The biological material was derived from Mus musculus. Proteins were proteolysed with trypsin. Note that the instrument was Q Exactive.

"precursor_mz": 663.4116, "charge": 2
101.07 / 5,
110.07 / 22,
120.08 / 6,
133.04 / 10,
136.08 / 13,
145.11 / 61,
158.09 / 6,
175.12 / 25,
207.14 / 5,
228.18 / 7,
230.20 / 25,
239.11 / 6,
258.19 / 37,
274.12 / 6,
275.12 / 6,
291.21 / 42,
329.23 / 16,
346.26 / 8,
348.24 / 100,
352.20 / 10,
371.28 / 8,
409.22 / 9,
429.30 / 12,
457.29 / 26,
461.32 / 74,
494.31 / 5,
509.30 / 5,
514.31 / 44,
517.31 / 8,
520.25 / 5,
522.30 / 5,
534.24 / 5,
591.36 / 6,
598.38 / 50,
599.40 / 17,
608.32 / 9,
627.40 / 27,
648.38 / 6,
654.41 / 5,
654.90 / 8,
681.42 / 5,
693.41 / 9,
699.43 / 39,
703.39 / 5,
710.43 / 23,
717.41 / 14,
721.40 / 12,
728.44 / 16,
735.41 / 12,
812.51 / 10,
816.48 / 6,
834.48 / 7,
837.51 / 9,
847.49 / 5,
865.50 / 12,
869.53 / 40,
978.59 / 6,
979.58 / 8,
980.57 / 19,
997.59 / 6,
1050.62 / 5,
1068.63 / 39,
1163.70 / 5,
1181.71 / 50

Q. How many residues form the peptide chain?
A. It has 10 residues.

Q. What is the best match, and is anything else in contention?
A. {"(itraq4)-LAQGLTHLGK(itraq4)": "99%"}

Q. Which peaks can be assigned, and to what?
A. 291.21: y1 +K(itraq4) | 348.24: y2 +G | 461.32: y3 +L | 598.38: y4 +H | 699.43: y5 +T | 812.51: y6 +L | 869.53: y7 +G | 997.59: y8 +Q | 1068.63: y9 +A | 258.19: b1 +(itraq4)-L | 329.23: b2 +A | 457.29: b3 +Q | 514.31: b4 +G | 627.40: b5 +L | 728.44: b6 +T | 865.50: b7 +H | 978.59: b8 +L | 681.42: y5-18 | 979.58: y8-18 | 980.57: y8-17 | 1050.62: y9-18 | 710.43: b6-18 | 847.49: b7-18 | 230.20: a1 | 429.30: a3 | 599.40: a5 | 837.51: a7 | 654.41: prec-18^2+ | 654.90: prec-17^2+ | 239.11: int(TH) | 352.20: int(LTH) | 409.22: int(GLTH) | 101.07: imm Q | 110.07: imm H | 145.11: intact tag

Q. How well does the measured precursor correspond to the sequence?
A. Calculation gives m/z 663.4108, hence an error of +1.2 ppm.

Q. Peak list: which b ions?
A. b1, b2, b3, b4, b5, b6, b7 and b8.